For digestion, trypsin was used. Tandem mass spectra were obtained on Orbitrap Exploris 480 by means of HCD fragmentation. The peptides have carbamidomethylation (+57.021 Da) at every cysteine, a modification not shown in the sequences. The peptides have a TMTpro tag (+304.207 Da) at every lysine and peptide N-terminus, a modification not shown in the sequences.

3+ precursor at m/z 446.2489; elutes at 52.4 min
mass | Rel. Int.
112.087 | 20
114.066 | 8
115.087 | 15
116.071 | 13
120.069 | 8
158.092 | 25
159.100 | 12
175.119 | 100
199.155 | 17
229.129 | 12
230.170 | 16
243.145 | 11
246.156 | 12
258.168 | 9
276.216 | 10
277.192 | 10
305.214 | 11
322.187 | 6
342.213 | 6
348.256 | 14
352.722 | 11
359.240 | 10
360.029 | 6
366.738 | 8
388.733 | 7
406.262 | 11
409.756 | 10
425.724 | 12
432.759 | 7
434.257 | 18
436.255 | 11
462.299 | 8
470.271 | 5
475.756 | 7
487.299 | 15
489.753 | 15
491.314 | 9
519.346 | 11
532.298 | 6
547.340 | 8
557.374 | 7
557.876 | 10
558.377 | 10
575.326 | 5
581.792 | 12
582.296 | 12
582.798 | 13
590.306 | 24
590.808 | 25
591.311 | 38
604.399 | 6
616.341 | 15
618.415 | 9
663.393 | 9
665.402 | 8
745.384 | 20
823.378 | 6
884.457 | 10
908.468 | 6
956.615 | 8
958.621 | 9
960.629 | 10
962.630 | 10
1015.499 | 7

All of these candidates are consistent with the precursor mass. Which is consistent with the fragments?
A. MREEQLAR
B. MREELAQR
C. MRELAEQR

Answer: A (MREEQLAR). How many b and y ions match? 9 for A, 6 for B and 4 for C.

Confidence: 99%
Peak labels: 175.119 is y1, 246.156 is y2, 359.240 is y3, 487.299 is y4, 616.341 is y5, 745.384 is y6, 436.255 is b1, 425.724 is b4^2, 489.753 is b5^2, 158.092 is y1-17, 229.129 is y2-17, 342.213 is y3-17, 470.271 is y4-17, 884.457 is y7-17, 575.326 is b2-17, 112.087 is immonium R-17, 305.214 is intact tag